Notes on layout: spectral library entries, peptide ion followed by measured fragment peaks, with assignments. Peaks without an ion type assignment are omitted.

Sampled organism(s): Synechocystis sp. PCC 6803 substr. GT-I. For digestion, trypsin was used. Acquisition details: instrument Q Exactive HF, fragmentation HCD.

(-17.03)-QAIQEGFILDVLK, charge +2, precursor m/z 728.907
101.071 = 297 <Q immonium>
120.081 = 181 <F immonium>
129.102 = 98 <y1-H2O+>
130.086 = 119 <y1-NH3+>
147.113 = 291 <y1+>
183.077 = 37 <b2+>
230.114 = 69 <internal QE-CO>
240.098 = 93 <internal QE-H2O>
242.150 = 396 <internal IQ>
242.186 = 48 <y2-H2O+>
258.109 = 489 <internal QE>
260.197 = 263 <y2+>
268.166 = 398 <a3+>
296.161 = 484 <b3+>
297.120 = 33 <internal QEG-H2O>
313.187 = 236 <internal AIQ>
315.130 = 246 <internal QEG>
318.182 = 81 <internal GFI>
328.187 = 117 <internal LDV>
334.140 = 38 <internal EGF>
342.203 = 86 <internal ILD>
359.265 = 227 <y3+>
371.193 = 98 <internal IQE>
396.225 = 59 <a4+>
424.219 = 283 <b4+>
428.214 = 32 <internal IQEG>
441.271 = 92 <internal ILDV>
474.293 = 395 <y4+>
489.272 = 33 <internal FILD>
553.262 = 229 <b5+>
572.324 = 394 <y10-H2O++>
587.376 = 512 <y5+>
610.283 = 257 <b6+>
700.461 = 533 <y6+>
757.350 = 100 <b7+>
847.529 = 190 <y7+>
904.550 = 1000 <y8+>
1015.579 = 96 <y9-H2O+>
1033.593 = 635 <y9+>
1144.625 = 230 <y10-NH3+>
1161.651 = 99 <y10+>
Chance of being right: 0.99